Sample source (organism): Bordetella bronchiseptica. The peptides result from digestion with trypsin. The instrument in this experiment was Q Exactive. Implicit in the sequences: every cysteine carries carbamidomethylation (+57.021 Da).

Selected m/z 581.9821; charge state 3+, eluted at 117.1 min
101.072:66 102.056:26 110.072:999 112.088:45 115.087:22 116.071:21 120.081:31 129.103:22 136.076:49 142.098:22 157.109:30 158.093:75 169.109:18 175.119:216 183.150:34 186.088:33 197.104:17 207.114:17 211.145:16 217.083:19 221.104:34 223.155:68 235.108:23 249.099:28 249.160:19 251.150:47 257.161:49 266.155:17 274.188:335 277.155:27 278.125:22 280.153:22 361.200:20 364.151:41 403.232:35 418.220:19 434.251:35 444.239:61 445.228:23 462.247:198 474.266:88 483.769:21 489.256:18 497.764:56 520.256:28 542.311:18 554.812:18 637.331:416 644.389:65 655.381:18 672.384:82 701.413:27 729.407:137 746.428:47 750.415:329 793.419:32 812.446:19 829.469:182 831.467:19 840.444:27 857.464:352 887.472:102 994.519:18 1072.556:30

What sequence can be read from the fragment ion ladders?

Since the precursor at m/z 581.9821 has charge 3+, its neutral mass is 1742.924 Da.

The y ladder begins at 19.018 (water plus a proton) and is read from the C-terminus:
y1 175.119: +156.101 = R
y2 274.188: +99.069 = V
y3 403.232: +129.044 = E
y4 474.266: +71.034 = A
y5 637.331: +163.065 = Y
y6 750.415: +113.084 = L/I
y7 887.472: +137.057 = H
y9 1072.556: +185.084 = a gap that may be A + N, or G + Q (this step gives no order)
Subtracting the last y ion from MH+: 671.38 = an unread stretch

b ladder from the N-terminus, baseline proton = 1.007:
b 361.200: +360.193 = an unread stretch
b 462.247: +101.047 = T
b 672.384: +210.137 = a gap that may be L/I + P (this step gives no order)
b 729.407: +57.023 = G
b 857.464: +128.057 = Q
b 994.519: +137.055 = H

These steps get as far as [360.193]T[210.137]GQHLYAEVR, leaving the gaps open. Leu and Ile weigh the same, so both are written L.

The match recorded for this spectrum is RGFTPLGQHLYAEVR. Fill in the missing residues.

RGF weighs 360.191, for the gap of 360.193.
PL weighs 210.137, for the gap of 210.137.
Total: 1742.922 Da calculated, 1742.924 Da from the precursor.

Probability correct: 99%
Peak annotations: immonium Q at 101.07, immonium E at 102.06, immonium H at 110.07, immonium R-NH3 at 112.09, immonium F at 120.08, immonium Y at 136.08, y1-H2O at 157.11, y1-NH3 at 158.09, y1 at 175.12, internal PL-CO at 183.15, internal GQ at 186.09, b2-NH3 at 197.10, internal YA-CO at 207.11, internal PL at 211.15, internal HL-CO at 223.16, internal YA at 235.11, internal LY-CO at 249.16, internal HL at 251.15, y2-NH3 at 257.16, y2 at 274.19, internal LY at 277.16, b5 2+ at 280.15, b3 at 361.20, internal YAE at 364.15, y3 at 403.23, a4 at 434.25, y7 2+ at 444.24, b4 at 462.25, y4 at 474.27, b9-NH3 2+ at 489.26, b9 2+ at 497.76, y5 at 637.33, a6 at 644.39, b6 at 672.38, a7 at 701.41, b7 at 729.41, y6 at 750.42, a8 at 829.47, b8-NH3 at 840.44, b8 at 857.46, y7 at 887.47, b9 at 994.52, y9 at 1072.56